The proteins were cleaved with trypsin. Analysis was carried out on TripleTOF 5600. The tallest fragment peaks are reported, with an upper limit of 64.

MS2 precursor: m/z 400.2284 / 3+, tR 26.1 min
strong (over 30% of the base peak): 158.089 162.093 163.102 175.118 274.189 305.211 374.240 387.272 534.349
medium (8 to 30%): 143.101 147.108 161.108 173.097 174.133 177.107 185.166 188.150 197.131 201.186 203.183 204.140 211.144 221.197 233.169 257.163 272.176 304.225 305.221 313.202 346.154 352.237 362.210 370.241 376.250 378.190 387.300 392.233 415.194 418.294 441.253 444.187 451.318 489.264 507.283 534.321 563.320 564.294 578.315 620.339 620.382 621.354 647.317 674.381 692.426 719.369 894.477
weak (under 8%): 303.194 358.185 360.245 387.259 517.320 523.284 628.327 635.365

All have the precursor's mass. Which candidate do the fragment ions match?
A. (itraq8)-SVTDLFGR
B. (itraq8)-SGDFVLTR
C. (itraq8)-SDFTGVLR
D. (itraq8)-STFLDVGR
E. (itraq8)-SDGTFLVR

(itraq8)-SDGTFLVR, labeled E. Looking at matched b and y ions, we get 1 for A, 2 for B, 2 for C, 1 for D and 5 for E.

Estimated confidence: very high
Fragment annotation: y1 at 175.12, y2-17 at 257.16, y2 at 274.19, tag ion at 305.21, internal TFL at 362.21, y3-17 at 370.24, y3 at 387.27, b2-18 at 489.26, y4-17 at 517.32, y4 at 534.35, b3 at 564.29